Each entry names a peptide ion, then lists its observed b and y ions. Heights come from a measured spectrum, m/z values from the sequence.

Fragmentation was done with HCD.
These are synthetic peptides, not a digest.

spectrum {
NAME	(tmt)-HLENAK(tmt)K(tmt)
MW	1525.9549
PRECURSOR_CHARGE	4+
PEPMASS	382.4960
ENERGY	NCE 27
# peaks
(184.118 80) "b1^2"
(240.660 40) "b2^2"
(305.182 180) "b3^2"
(362.203 100) "b4^2"
(367.229 589) "b1"
(367.270 140) "y2^2"
(376.276 140) "y1"
(384.569 20) "b6^3"
(402.789 260) "y3^2"
(459.810 999) "y4^2"
(480.313 130) "b2"
(524.332 420) "y5^2"
(580.874 60) "y6^2"
}

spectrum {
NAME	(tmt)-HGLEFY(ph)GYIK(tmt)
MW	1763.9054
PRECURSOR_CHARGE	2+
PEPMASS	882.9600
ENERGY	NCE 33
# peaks
(367.229 739) "b1"
(376.276 999) "y1"
(424.251 280) "b2"
(489.360 230) "y2"
(537.335 400) "b3"
(557.252 30) "b7^2"
(652.423 60) "y3"
(666.377 470) "b4"
(709.445 250) "y4"
(813.446 130) "b5"
(952.474 120) "y5"
(1056.475 70) "b6"
(1099.543 210) "y6"
(1113.497 50) "b7"
(1276.560 90) "b8"
(1341.669 60) "y8"
(1389.644 100) "b9"
(1398.691 180) "y9"
}

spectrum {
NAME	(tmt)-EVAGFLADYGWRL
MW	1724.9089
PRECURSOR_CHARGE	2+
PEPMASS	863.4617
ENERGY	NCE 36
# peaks
(288.203 40) "y2"
(359.213 569) "b1"
(458.281 340) "b2"
(474.282 20) "y3"
(529.318 230) "b3"
(531.304 40) "y4"
(586.340 180) "b4"
(694.367 999) "y5"
(733.408 280) "b5"
(797.914 70) "b12^2"
(809.394 30) "y6"
(846.492 160) "b6"
(880.431 80) "y7"
(917.529 90) "b7"
(993.515 60) "y8"
(1032.556 470) "b8"
(1140.584 40) "y9"
(1195.620 40) "b9"
(1197.605 100) "y10"
(1252.641 70) "b10"
(1268.642 150) "y11"
(1367.711 150) "y12"
}

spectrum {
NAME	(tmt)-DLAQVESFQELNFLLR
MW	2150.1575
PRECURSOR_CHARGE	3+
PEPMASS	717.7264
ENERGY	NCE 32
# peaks
(175.119 200) "y1"
(288.203 170) "y2"
(401.287 160) "y3"
(458.281 100) "b2"
(516.795 80) "y8^2"
(529.318 270) "b3"
(548.355 190) "y4"
(657.377 999) "b4"
(662.398 330) "y5"
(756.445 330) "b5"
(775.482 330) "y6"
(885.488 300) "b6"
(904.525 460) "y7"
(972.520 170) "b7"
(1032.584 350) "y8"
(1179.652 130) "y9"
(1266.684 140) "y10"
}

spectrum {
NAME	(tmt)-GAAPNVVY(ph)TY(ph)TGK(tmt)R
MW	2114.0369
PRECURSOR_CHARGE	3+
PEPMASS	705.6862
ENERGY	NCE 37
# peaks
(175.119 440) "y1"
(266.692 90) "y2^2"
(287.192 170) "b1"
(295.203 320) "y3^2"
(345.727 300) "y4^2"
(358.229 420) "b2"
(429.266 999) "b3"
(467.241 90) "y5^2"
(517.765 250) "y6^2"
(526.319 30) "b4"
(532.377 30) "y2"
(589.398 60) "y3"
(639.280 160) "y7^2"
(640.362 829) "b5"
(688.814 130) "y8^2"
(738.349 100) "y9^2"
(739.430 470) "b6"
(838.498 230) "b7"
(843.896 200) "y11^2"
(879.415 40) "y12^2"
(933.476 50) "y5"
(970.970 110) "b13^2"
(1034.523 70) "y6"
(1081.528 50) "b8"
(1277.553 40) "y7"
(1376.621 20) "y8"
}

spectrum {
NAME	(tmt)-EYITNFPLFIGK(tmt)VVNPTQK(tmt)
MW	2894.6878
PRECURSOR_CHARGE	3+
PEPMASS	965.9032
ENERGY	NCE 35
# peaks
(351.721 20) "y4^2"
(359.213 529) "b1"
(376.276 360) "y1"
(504.334 190) "y2"
(522.276 599) "b2"
(605.382 90) "y3"
(635.360 519) "b3"
(686.440 100) "y8^2"
(702.435 999) "y4"
(714.951 320) "y9^2"
(736.408 290) "b4"
(771.493 210) "y10^2"
(816.478 599) "y5"
(845.027 190) "y11^2"
(850.451 669) "b5"
(901.569 30) "y12^2"
(915.546 500) "y6"
(941.548 539) "b12^2"
(950.095 539) "y13^2"
(991.082 350) "b13^2"
(997.519 779) "b6"
(1014.615 270) "y7"
(1023.629 190) "y14^2"
(1040.616 290) "b14^2"
(1080.651 110) "y15^2"
(1094.572 40) "b7"
(1097.637 370) "b15^2"
(1131.175 230) "y16^2"
(1146.164 10) "b16^2"
(1187.717 90) "y17^2"
(1196.688 40) "b17^2"
(1207.656 180) "b8"
(1260.717 50) "b18^2"
(1269.248 90) "y18^2"
(1354.724 150) "b9"
(1428.894 240) "y9"
(1467.808 80) "b10"
(1541.978 100) "y10"
(1689.046 40) "y11"
(1802.130 10) "y12"
(1899.183 50) "y13"
}

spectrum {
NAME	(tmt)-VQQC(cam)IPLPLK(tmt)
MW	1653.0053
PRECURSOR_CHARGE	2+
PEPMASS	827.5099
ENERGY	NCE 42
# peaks
(329.239 549) "b1"
(376.276 679) "y1"
(457.297 420) "b2"
(489.360 100) "y2"
(585.356 350) "b3"
(586.413 999) "y3"
(699.497 80) "y4"
(745.386 549) "b4"
(796.549 260) "y5"
(858.471 210) "b5"
(909.633 20) "y6"
(955.523 30) "b6"
(1068.607 50) "b7"
}

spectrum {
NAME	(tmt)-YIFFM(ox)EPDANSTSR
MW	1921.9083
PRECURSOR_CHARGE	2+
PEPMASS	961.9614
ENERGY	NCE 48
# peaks
(175.119 290) "y1"
(262.151 130) "y2"
(363.199 70) "y3"
(393.234 999) "b1"
(450.231 50) "y4"
(506.318 320) "b2"
(564.274 30) "y5"
(635.311 280) "y6"
(653.386 170) "b3"
(800.454 60) "b4"
(847.390 60) "y8"
}